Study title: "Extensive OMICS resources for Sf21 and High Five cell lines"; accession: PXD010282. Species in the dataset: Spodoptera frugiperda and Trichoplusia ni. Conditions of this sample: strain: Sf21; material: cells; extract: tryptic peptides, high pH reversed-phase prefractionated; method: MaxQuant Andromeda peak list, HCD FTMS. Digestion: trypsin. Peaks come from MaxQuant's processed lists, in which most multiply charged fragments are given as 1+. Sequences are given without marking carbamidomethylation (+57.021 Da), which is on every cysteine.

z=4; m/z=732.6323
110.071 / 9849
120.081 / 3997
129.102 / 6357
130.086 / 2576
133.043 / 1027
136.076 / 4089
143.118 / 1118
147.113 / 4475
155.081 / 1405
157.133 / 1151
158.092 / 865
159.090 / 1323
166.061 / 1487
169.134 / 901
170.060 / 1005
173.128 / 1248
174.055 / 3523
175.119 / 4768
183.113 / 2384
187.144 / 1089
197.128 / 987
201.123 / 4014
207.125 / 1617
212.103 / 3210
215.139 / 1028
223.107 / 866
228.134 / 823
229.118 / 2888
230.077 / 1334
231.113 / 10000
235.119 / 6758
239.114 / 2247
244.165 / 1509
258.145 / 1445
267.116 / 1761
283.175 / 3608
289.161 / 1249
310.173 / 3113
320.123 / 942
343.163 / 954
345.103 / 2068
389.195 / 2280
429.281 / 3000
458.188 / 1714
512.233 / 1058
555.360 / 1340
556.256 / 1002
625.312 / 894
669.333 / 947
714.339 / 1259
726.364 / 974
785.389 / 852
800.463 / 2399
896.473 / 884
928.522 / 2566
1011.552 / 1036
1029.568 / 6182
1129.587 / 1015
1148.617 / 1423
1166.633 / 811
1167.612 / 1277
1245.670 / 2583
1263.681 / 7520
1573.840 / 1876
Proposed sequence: IDNDILTHTM(+15.99)ALPGGVPHTQSSAPVAIR
Posterior probability: 90%
Mass error: +1.0 ppm | Matched intensity: 39% | Protein's organism: Spodoptera frugiperda | Observed mass: 2926.500 Da
Ion assignments: {"y1+": 175.119, "y5+": 555.360, "y8+": 800.463, "y9+": 928.522, "y10+": 1029.568, "y11+": 1166.633, "y12+": 1263.681, "y16+": 1573.840, "b2+": 229.118, "b3+": 343.163, "b4+": 458.188, "b13++": 726.364, "y1-NH3+": 158.092, "y10-H2O+": 1011.552, "y11-H2O+": 1148.617, "y12-H2O+": 1245.670, "a2+": 201.123, "internal PGG": 212.103, "internal DND": 345.103, "H immonium": 110.071}